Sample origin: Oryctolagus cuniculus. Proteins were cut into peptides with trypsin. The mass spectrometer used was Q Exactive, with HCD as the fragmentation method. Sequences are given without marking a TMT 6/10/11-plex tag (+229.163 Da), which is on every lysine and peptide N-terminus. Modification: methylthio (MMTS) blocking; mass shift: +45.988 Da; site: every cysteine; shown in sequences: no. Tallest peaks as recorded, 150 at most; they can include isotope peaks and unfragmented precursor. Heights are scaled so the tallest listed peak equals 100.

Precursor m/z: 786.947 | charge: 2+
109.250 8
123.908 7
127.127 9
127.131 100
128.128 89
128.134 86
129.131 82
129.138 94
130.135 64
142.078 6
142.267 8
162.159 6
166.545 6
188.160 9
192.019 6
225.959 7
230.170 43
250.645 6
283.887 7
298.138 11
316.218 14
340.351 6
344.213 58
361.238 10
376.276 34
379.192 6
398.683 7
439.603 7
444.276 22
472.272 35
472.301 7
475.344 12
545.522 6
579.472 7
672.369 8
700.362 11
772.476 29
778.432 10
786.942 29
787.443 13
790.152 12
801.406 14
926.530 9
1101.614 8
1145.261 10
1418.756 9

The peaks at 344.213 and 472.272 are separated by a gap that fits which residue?
Peak-to-peak difference 128.059; matches glutamine (Q), residue mass 128.059.

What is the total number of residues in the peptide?
The peptide is 10 residues long.

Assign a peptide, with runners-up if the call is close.
NQPMTPEAVK [99%]

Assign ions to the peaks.
127.127: tag reporter, 127.131: tag reporter, 128.128: tag reporter, 128.134: tag reporter, 129.131: tag reporter, 129.138: tag reporter, 130.135: tag reporter, 230.170: cleaved tag, 298.138: int PEA, 316.218: a1, 344.213: b1, 376.276: y1, 444.276: a2, 472.272: b2, 475.344: y2, 672.369: a4, 700.362: b4, 772.476: y5, 778.432: precursor-NH3^2, 786.942: precursor^2, 787.443: precursor^2 iso1, 801.406: b5, 1101.614: y8

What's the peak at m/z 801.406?
m/z 801.406 = b5; the first 5 residues (NQPMT), charge 1+.

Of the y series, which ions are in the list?
y1, y2, y5 and y8.